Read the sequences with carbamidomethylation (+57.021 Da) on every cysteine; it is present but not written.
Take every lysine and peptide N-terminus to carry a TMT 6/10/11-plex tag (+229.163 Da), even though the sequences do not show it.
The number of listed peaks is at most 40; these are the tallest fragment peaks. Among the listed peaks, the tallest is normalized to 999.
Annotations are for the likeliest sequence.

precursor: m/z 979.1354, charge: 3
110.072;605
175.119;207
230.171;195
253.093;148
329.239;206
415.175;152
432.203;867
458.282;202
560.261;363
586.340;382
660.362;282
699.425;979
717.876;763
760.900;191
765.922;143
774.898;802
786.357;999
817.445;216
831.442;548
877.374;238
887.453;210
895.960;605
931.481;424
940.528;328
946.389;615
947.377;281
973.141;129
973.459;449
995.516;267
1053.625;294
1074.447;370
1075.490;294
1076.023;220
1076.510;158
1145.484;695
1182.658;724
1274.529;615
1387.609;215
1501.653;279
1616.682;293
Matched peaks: 786.357 -> y6; 699.425 -> b4; 432.203 -> y3; 774.898 -> b12^2+; 717.876 -> b11^2+; 1182.658 -> b9; 1145.484 -> y9; 1274.529 -> y10; 946.389 -> y7; 895.960 -> b14^2+; 110.072 -> imm. H; 831.442 -> b13^2+; 973.459 -> precursor-17^3+; 931.481 -> b15^2+; 586.340 -> b3; 1074.447 -> y8; 560.261 -> y4; 940.528 -> b7; 1053.625 -> b8; 1616.682 -> y13; 660.362 -> b10^2+; 1501.653 -> y12; 995.516 -> b16^2+; 877.374 -> y14^2+; 1387.609 -> y11; 887.453 -> b14-17^2+; 175.119 -> y1; 329.239 -> b1; 458.282 -> b2; 230.171 -> cleaved tag; 415.175 -> y3-17; 253.093 -> int HD; 973.141 -> precursor-18^3+
Assignment: VEQLPSGLEHDNLEAQCPEQPCR, confident
PTMs: only the fixed ones; Molecular formula: C119[13C]4H196N35[15N]O43S2; Precursor mass error: +1.4 ppm; Intensity explained: 91%; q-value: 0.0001; Species: Rattus norvegicus; Measured neutral mass: 2934.384 Da

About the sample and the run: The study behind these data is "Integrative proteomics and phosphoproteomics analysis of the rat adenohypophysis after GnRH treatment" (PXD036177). The specimen is from Rattus norvegicus. Digestion: trypsin. The spectra come from Q Exactive HF, and fragmentation was by HCD.